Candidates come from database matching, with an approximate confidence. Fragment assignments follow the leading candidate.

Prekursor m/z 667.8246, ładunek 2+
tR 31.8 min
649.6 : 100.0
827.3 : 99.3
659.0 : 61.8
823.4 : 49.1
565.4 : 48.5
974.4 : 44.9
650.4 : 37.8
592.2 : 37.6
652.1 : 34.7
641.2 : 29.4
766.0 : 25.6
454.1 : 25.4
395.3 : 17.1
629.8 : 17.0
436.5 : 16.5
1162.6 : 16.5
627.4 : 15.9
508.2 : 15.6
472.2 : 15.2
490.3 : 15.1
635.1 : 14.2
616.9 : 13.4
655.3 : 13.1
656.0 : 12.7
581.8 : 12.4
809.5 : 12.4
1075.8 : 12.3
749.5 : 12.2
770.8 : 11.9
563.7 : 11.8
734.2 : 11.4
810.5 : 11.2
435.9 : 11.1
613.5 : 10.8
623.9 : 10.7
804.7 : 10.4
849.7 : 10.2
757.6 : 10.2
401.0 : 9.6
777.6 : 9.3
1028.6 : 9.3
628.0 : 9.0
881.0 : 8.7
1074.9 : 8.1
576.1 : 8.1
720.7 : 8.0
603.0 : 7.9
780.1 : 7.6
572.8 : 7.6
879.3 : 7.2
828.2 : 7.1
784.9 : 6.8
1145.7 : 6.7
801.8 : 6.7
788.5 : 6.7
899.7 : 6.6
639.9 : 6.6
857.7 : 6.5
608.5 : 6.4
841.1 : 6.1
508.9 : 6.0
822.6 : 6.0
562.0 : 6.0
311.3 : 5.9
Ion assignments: y4 565.4, y6 +YV 827.3, y7 +F 974.4, y9 +ST 1162.6, y9++ 581.8, b5 508.2, y9-NH3 1145.7, y9-H2O++ 572.8, b5-H2O 490.3, precursor-H2O++ 659.0, y6 isotope 828.2
Top hit: TASTFYVEFNR
Confidence: 0.99
PTMs: none
Formula: C61H87N15O19
Precursor mass error: +3.3 ppm
Matched intensity: 30%
Bond coverage: 4 of 10
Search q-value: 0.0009
Observed mass: 1333.635 Da
Residues the ladder does not order: T1-A2, S3-T4, Y6-V7, E8-R11

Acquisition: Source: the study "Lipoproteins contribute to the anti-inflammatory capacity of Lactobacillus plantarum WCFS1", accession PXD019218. The sample material stems from Lactiplantibacillus plantarum WCFS1. The sample: strain: WCFS1; material: culture supernatant proteins; medium: chemically defined medium; extract: TCA precipitation, SDS-PAGE gel slices; genotype: lgt deletion mutant; fraction: gel slice 5. The digestion used trypsin. The peptide ions were fragmented by CID; the mass spectrometer was LTQ Orbitrap. Low-resolution MS/MS; allow 0.5 m/z on fragment masses.